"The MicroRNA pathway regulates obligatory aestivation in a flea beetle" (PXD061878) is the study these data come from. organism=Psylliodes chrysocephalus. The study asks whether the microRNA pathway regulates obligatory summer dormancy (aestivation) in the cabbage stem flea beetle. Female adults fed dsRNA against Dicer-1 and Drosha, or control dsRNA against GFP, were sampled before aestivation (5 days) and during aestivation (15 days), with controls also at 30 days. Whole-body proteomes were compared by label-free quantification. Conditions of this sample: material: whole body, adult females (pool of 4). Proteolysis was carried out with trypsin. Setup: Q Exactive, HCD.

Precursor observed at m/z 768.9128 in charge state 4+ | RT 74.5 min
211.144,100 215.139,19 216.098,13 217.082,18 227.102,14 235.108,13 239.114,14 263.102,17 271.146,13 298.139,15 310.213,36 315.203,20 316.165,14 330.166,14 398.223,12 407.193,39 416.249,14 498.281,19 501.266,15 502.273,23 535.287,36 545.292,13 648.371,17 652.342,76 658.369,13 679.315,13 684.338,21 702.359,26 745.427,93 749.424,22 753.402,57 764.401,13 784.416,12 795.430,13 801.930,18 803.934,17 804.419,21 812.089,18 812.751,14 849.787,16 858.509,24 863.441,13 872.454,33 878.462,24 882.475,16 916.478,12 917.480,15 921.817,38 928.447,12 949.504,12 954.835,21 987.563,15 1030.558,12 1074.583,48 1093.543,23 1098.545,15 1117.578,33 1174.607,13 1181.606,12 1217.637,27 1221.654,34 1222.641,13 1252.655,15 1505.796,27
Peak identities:
211.144  b2
753.402  y15²⁺
921.817  y26³⁺
310.213  b3
1117.578  b10
872.454  y17²⁺
1217.637  y23²⁺
1505.796  y15
1093.543  y10-NH3
954.835  y27³⁺
315.203  y3
498.281  y9²⁺
217.082  int. SE
812.089  y23³⁺
803.934  y16²⁺
882.475  y8
849.787  y24³⁺
1252.655  y12
239.114  int. HT
330.166  int. SEL
416.249  y4
795.430  y7
863.441  y17-H2O²⁺
545.292  y5
784.416  b14²⁺
1181.606  y11
398.223  y7²⁺
Putative IDs:
  PLVSELSLYDLVHTPGVAADLSHIETPAK, firm, 99%
Intensity explained: 44%
Bonds covered: 16 of 28
Precursor neutral mass: 3071.622 Da